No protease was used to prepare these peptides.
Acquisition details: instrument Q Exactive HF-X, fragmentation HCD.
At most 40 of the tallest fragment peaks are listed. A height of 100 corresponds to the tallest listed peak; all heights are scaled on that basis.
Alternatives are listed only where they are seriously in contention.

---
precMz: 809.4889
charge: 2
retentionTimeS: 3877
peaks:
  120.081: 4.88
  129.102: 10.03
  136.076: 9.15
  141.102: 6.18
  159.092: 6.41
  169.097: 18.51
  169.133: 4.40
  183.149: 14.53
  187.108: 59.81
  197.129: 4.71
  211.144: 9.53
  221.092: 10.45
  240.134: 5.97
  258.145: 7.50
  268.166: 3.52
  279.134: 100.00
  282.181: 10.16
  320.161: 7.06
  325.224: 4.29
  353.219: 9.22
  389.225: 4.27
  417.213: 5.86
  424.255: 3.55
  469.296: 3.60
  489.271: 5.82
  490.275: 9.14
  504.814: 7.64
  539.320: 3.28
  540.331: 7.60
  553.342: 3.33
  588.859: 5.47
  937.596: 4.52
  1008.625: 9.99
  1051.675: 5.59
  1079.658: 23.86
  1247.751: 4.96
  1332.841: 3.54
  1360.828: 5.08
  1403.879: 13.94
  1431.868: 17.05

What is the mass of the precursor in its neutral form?
In daltons, 1616.963, from (m/z − 1.00728) × 2.

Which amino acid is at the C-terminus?
Alanine [A].

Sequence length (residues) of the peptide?
Its length is 17 residues.

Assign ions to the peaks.
187.108,y2 +PA
258.145,y3 +A
539.320,y6 +PAL
169.097,b2 +AP
282.181,b3 +I
469.296,b9++
1008.625,b10 +A
504.814,b10++
1079.658,b11 +A
540.331,b11++
588.859,b12++ +P
1247.751,b13 +A
1360.828,b14 +L
1431.868,b15 +A
240.134,y3-H2O
353.219,y4-H2O
141.102,a2
1332.841,a14
1403.879,a15
183.149,internal-PI-CO
211.144,internal-PI
553.342,internal-PIVRS

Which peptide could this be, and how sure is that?
APIVRSSIIAAPALAPA
Chance of being right: 0.99